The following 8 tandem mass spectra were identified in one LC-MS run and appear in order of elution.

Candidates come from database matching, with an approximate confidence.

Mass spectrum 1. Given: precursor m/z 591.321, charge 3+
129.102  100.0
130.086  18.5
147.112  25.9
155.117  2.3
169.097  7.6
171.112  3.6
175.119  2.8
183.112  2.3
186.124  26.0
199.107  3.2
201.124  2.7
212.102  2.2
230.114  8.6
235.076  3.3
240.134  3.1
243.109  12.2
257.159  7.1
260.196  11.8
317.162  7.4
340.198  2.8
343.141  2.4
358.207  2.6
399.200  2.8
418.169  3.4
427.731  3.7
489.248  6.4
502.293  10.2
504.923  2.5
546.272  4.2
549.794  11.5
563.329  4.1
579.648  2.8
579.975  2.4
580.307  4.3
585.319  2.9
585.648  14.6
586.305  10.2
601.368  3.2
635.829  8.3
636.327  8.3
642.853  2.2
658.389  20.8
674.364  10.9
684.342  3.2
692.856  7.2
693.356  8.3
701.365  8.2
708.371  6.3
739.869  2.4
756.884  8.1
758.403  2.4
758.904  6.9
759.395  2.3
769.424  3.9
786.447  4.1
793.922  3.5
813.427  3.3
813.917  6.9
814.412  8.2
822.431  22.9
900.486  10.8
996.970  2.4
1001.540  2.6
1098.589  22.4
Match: KGATMGKPTNQGVNQLK
Match confidence: confident
Calculated monoisotopic mass: 1770.9411 Da | Share of listed intensity explained: 88% | Backbone bonds with an ion: 16 of 16 | Observed mass: 1770.941 Da
Fragment annotation:
- y1-H2O+, 129.10
- y1-NH3+, 130.09
- y1+, 147.11
- b2-NH3+, 169.10
- internal PT-CO, 171.11
- b2+, 186.12
- internal PT, 199.11
- internal GAT-H2O, 212.10
- internal GAT, 230.11
- b3-NH3+, 240.13
- internal NQ, 243.11
- b3+, 257.16
- y2+, 260.20
- internal MGK, 317.16
- b4-H2O+, 340.20
- b4+, 358.21
- internal NQGV, 399.20
- b9-H2O++, 427.73
- b5+, 489.25
- y4+, 502.29
- b6+, 546.27
- y10++, 549.79
- p-H2O+++, 585.32
- p-NH3+++, 585.65
- b12++, 586.31
- y5+, 601.37
- b13++, 635.83
- b13++ isotope, 636.33
- y6+, 658.39
- b7+, 674.36
- b14-NH3++, 684.34
- b14++, 692.86
- b14++ isotope, 693.36
- b15++, 756.88
- y14++, 758.40
- y7-NH3+, 769.42
- y7+, 786.45
- y15++, 793.92
- b16++, 813.43
- y16-NH3++, 813.92
- y16-NH3++ isotope, 814.41
- y16++, 822.43
- y8+, 900.49
- y9+, 1001.54
- y10+, 1098.59

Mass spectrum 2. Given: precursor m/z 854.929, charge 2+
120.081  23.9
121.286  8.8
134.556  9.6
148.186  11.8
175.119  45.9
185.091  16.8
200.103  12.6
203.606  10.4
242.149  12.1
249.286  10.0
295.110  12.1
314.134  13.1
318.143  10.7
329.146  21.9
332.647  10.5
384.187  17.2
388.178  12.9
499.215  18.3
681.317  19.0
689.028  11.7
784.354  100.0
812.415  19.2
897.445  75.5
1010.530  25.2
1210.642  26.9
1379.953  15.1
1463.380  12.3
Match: DPTGQSLIIGTSNYSR
Match confidence: fairly confident
Calculated monoisotopic mass: 1707.8428 Da | Share of listed intensity explained: 65% | Backbone bonds with an ion: 6 of 15 | Observed mass: 1707.843 Da
Fragment annotation:
- y1+, 175.12
- a2+, 185.09
- b3+, 314.13
- internal PTGQ, 384.19
- b5+, 499.22
- b7-H2O+, 681.32
- y7+, 784.35
- b8+, 812.42
- y8+, 897.45
- y9+, 1010.53
- y11+, 1210.64

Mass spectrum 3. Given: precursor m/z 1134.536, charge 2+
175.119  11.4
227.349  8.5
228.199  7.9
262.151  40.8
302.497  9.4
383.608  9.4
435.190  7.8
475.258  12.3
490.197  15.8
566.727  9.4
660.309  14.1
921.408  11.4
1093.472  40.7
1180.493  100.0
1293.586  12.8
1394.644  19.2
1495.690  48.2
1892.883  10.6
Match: AVTC[+57.0215]LDLTTLSGDDTETNVSR
Match confidence: fairly confident
Calculated monoisotopic mass: 2267.0587 Da | Share of listed intensity explained: 81% | Backbone bonds with an ion: 9 of 20 | Observed mass: 2267.057 Da
Fragment annotation:
- y1+, 175.12
- y2+, 262.15
- y4+, 475.26
- internal TC[+57.0215]LD, 490.20
- b6+, 660.31
- y10+, 1093.47
- y11+, 1180.49
- y12+, 1293.59
- y13+, 1394.64
- y14+, 1495.69

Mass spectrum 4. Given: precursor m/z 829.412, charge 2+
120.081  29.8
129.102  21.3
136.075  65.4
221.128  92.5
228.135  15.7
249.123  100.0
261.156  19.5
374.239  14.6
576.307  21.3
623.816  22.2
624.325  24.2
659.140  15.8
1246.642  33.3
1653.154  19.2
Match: TFYPEEISSMVLNK
Match confidence: fairly confident
Calculated monoisotopic mass: 1656.8069 Da | Share of listed intensity explained: 84% | Backbone bonds with an ion: 4 of 13 | Observed mass: 1656.809 Da
Fragment annotation:
- Imm-F, 120.08
- y1-H2O+, 129.10
- Imm-Y, 136.08
- a2+, 221.13
- internal LN, 228.14
- b2+, 249.12
- y2+, 261.16
- y3+, 374.24
- y11++, 623.82
- y11+, 1246.64

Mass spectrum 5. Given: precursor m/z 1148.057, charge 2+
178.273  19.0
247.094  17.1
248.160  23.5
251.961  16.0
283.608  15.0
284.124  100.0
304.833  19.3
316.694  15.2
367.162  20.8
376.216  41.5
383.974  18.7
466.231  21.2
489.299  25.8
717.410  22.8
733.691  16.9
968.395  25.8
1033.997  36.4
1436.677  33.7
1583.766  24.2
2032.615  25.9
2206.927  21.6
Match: EVPADTVFSQDEM[+15.9949]IDIIGATK
Match confidence: fairly confident
Calculated monoisotopic mass: 2294.0988 Da | Share of listed intensity explained: 55% | Backbone bonds with an ion: 7 of 20 | Observed mass: 2294.099 Da
Fragment annotation:
- y2+, 248.16
- internal PAD, 284.12
- y4+, 376.22
- y5+, 489.30
- y7+, 717.41
- y19++, 1034.00
- y13+, 1436.68
- y14+, 1583.77

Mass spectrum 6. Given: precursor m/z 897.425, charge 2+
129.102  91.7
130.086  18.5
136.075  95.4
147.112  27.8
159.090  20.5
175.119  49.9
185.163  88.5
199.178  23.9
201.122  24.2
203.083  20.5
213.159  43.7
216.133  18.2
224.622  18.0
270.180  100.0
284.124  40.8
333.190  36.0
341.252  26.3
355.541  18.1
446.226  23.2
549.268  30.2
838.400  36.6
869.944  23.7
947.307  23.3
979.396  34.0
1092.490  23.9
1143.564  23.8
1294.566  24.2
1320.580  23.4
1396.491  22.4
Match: VLGVMAMIDEGETDWK
Match confidence: confident
Calculated monoisotopic mass: 1792.8376 Da | Share of listed intensity explained: 53% | Backbone bonds with an ion: 8 of 15 | Observed mass: 1792.835 Da
Fragment annotation:
- y1-H2O+, 129.10
- y1-NH3+, 130.09
- y1+, 147.11
- Imm-W, 159.09
- a2+, 185.16
- internal MA, 203.08
- b2+, 213.16
- b3+, 270.18
- y2+, 333.19
- y4+, 549.27
- y8+, 979.40
- y9+, 1092.49
- y11+, 1294.57

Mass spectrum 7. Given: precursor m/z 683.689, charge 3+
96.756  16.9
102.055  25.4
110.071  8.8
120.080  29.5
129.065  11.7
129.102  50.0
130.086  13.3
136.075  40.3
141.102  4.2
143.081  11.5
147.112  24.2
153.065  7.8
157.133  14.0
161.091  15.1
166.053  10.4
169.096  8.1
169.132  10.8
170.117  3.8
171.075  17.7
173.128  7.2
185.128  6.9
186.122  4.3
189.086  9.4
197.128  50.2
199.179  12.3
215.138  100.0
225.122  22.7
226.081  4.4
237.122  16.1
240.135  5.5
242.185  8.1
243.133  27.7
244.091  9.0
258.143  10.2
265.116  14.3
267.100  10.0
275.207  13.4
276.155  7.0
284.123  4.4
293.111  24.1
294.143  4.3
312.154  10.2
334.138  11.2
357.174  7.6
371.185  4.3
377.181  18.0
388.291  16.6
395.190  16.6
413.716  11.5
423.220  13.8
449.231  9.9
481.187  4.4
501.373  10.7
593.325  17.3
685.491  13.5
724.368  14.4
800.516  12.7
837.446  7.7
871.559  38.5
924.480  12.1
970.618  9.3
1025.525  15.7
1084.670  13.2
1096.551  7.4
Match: VPADEKEALATSLMGLFEK
Match confidence: confident
Calculated monoisotopic mass: 2048.0500 Da | Share of listed intensity explained: 33% | Backbone bonds with an ion: 10 of 18 | Observed mass: 2048.045 Da
Fragment annotation:
- Imm-E, 102.06
- Imm-F, 120.08
- y1-H2O+, 129.10
- y1-NH3+, 130.09
- y1+, 147.11
- a2+, 169.13
- b2+, 197.13
- y2-H2O+, 258.14
- y2+, 276.16
- internal PAD, 284.12
- b6-NH3++, 312.15
- y3+, 423.22
- y5+, 593.33
- y6+, 724.37
- y7+, 837.45
- y8+, 924.48
- y9+, 1025.53
- y10+, 1096.55
Another precursor seems to contribute: ELSTYELENVADALILKK (3+), giving b2+ 243.13, y2+ 275.21, y3+ 388.29, y4+ 501.37, y6+ 685.49, y7+ 800.52, y8+ 871.56, y9+ 970.62, y10+ 1084.67

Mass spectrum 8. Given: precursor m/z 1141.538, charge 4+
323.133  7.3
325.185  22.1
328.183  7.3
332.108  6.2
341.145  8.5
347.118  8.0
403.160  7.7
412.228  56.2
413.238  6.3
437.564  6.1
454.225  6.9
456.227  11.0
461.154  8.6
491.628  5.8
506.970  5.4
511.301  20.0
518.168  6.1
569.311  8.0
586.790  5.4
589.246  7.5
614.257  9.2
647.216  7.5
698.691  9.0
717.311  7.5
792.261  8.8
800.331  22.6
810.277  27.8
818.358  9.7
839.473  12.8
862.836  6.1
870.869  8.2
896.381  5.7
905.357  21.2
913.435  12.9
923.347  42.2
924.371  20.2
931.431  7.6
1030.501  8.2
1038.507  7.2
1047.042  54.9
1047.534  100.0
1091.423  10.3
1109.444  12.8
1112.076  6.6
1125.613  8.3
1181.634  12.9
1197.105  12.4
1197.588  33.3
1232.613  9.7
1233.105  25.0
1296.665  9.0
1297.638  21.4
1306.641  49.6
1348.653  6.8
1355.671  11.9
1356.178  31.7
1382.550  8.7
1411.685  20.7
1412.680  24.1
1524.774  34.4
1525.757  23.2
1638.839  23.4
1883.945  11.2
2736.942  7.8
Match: GETDDEYIWC[+57.0215]IEQTLVFANGEPLNMILDDGGDLTNLVHQK
Match confidence: fairly confident
Calculated monoisotopic mass: 4562.1258 Da | Share of listed intensity explained: 58% | Backbone bonds with an ion: 17 of 39 | Observed mass: 4562.123 Da
Fragment annotation:
- internal PLN, 325.19
- internal TDD, 332.11
- internal WC[+57.0215], 347.12
- y3+, 412.23
- internal PLNM, 456.23
- internal ETDD, 461.15
- y4+, 511.30
- b5+, 518.17
- internal PLNMI, 569.31
- internal WC[+57.0215]IE, 589.25
- b6+, 647.22
- b7-H2O+, 792.26
- b7+, 810.28
- y7+, 839.47
- b8-H2O+, 905.36
- b8+, 923.35
- y19-NH3++, 1038.51
- y19++, 1047.04
- b9-H2O+, 1091.42
- b9+, 1109.44
- y11+, 1181.63
- y22++, 1197.11
- y23++, 1232.61
- y23++ isotope, 1233.11
- y12+, 1296.67
- y24-NH3++, 1297.64
- y25++, 1355.67
- y25++ isotope, 1356.18
- b11+, 1382.55
- y13+, 1411.69
- y13+ isotope, 1412.68
- y14+, 1524.77
- y30-H2O++, 1638.84

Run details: Sample: Trichoplax sp. H2. Digested with trypsin. Mass spectrometer Q Exactive, fragmentation HCD.